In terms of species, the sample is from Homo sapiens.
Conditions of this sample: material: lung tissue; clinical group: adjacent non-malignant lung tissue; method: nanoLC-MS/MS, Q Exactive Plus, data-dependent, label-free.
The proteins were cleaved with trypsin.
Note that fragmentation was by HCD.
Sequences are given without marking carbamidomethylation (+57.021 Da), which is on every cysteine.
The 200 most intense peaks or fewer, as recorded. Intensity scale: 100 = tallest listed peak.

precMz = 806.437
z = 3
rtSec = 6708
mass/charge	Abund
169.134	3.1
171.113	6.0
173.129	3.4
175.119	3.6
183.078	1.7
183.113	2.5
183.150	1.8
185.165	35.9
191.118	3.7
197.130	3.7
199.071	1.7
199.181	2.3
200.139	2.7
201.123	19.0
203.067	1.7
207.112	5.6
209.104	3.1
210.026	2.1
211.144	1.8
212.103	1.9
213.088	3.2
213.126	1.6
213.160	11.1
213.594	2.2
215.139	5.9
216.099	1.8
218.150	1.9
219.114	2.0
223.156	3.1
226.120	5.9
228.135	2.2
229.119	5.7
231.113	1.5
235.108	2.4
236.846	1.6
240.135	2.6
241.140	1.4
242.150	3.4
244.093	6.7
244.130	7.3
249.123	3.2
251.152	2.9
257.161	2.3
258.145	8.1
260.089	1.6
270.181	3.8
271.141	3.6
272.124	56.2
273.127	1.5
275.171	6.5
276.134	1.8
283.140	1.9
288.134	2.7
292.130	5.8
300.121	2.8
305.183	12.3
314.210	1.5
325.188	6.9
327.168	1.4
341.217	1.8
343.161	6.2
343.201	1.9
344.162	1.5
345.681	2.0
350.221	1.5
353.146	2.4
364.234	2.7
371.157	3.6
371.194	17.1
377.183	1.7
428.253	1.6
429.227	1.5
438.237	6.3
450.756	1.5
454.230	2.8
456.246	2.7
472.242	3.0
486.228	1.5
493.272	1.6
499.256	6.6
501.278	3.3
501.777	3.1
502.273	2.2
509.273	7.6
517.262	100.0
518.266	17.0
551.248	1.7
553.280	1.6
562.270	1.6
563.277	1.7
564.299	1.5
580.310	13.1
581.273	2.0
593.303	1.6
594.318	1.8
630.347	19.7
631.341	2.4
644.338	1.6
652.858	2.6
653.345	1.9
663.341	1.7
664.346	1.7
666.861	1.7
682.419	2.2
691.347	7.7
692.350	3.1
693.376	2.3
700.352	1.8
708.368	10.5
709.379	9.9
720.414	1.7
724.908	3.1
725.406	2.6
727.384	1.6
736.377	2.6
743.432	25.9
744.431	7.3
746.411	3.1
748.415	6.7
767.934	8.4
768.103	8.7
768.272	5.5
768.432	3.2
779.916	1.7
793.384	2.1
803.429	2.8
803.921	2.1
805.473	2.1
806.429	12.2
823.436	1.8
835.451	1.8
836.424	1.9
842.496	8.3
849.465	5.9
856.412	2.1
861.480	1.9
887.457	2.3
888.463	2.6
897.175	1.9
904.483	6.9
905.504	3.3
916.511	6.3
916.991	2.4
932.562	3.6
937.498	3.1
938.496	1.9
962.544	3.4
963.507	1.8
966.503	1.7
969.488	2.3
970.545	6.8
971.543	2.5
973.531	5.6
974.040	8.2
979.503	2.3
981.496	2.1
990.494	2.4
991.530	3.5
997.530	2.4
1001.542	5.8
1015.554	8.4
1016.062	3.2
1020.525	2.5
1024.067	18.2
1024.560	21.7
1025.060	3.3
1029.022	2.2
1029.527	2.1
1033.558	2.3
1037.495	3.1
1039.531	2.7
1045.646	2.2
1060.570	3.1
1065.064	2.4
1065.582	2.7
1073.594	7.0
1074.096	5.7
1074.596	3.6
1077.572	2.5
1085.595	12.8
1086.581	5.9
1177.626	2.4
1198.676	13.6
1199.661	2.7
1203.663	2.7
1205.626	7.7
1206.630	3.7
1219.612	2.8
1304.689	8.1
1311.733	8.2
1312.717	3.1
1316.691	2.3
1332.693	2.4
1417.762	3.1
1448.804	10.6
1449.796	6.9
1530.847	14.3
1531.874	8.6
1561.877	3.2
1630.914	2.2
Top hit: (carb)-DIVTNNGVIHLIDQVLIPDSAK - 99%
Bond coverage: 16 of 21 | Protein match: Periostin (POSTN, Q15063) | Position in protein: 350-371 | Organism: Homo sapiens
Fragment assignments: y2 +AK 218.150 | y3 +S 305.183 | y5 +PD 517.262 | y6 +I 630.347 | y7 +L 743.432 | y8 +V 842.496 | y9 +Q 970.545 | y10 +D 1085.595 | y11 +I 1198.676 | y12 +L 1311.733 | y13 +H 1448.804 | y13++ 724.908 | y14 +I 1561.877 | y17++ +NGV 916.511 | y18++ +N 973.531 | y19++ +T 1024.067 | y20++ +V 1073.594 | b2 +(carb)-DI 272.124 | b3 +V 371.194 | b4 +T 472.242 | b8 856.412 | b9 +I 969.488 | b12++ +HLI 666.861 | y2-H2O 200.139 | y2-NH3 201.123 | y5-H2O 499.256 | y19-NH3++ 1015.554 | y20-NH3++ 1065.064 | b4-H2O 454.230 | a2 244.130 | a3 343.201 | IP-CO internal 183.150 | IV-CO internal 185.165 | DS internal 203.067 | IP internal 211.144 | PD internal 213.088 | IV internal 213.160 | TN internal 216.099 | IH-CO internal 223.156 | QV internal 228.135 | ID internal 229.119 | DQ internal 244.093 | IH internal 251.152 | GVI internal 270.181 | NGV internal 271.141 | PDS internal 300.121 | IVT internal 314.210 | QVL internal 341.217 | DQV internal 343.161 | VIH internal 350.221 | IHL internal 364.234 | PDSA internal 371.157 | IVTN internal 428.253 | IDQV internal 456.246 | b2 M+1 273.127 | DQV internal M+1 344.162 | y5 M+1 518.266 | y13++ M+1 725.406 | y7 M+1 744.431 | y9 M+1 971.543 | y18++ M+1 974.040 | y19-NH3++ M+1 1016.062 | y19++ M+1 1024.560 | y19++ M+2 1025.060 | y20++ M+1 1074.096 | y20++ M+2 1074.596 | y13 M+1 1449.796